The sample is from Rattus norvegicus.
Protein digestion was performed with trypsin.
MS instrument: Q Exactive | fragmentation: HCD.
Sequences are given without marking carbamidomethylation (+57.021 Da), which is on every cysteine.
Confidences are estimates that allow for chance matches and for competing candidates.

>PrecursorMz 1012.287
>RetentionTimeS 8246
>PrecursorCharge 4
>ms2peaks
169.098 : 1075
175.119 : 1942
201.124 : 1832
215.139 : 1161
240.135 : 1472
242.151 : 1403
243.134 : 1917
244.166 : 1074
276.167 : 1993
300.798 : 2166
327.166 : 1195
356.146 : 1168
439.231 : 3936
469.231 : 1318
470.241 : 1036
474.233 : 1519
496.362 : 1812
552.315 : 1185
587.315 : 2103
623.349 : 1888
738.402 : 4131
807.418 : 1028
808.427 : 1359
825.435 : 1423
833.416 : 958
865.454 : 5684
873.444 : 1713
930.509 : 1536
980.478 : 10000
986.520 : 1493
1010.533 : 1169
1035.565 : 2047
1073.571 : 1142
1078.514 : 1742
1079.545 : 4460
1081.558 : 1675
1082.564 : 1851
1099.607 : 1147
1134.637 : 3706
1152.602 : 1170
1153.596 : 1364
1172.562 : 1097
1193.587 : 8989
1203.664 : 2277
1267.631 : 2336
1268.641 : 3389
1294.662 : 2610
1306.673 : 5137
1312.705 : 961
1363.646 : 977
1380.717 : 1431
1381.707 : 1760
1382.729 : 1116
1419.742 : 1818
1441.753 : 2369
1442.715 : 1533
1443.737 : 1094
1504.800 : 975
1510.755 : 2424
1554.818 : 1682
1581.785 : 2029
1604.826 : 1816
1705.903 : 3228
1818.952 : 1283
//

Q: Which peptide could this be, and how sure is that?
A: VGLPEEISPLVCFLLSPAASFITGQLINVDGGQALYTR 99%

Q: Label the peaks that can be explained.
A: int. PA at 169.098; y(1) at 175.119; int. IT at 215.139; int. PAA at 240.135; int. QL at 242.151; int. EI at 243.134; y(2) at 276.167; int. SPAA at 327.166; int. PEE at 356.146; y(3) at 439.231; int. LPEE at 469.231; int. PLVC at 470.241; int. PAASF at 474.233; y(4) at 552.315; int. PAASFI at 587.315; y(5) at 623.349; b(7) at 738.402; b(8)-H2O at 807.418; y(7) at 808.427; b(8) at 825.435; y(8) at 865.454; y(9) at 980.478; b(10) at 1035.565; y(10) at 1079.545; b(11) at 1134.637; y(11) at 1193.587; b(12) at 1294.662; y(12) at 1306.673; y(13) at 1419.742; b(13) at 1441.753; b(14) at 1554.818; y(15) at 1604.826; y(16) at 1705.903; y(17) at 1818.952
Apparently also in the isolation window: TVIQAEIDAAAELIDFFR, charge 2, m/z 1011.53; its peaks: b(2) at 201.124; y(8) at 1010.533; y(10) at 1152.602; y(11) at 1267.631; y(12) at 1380.717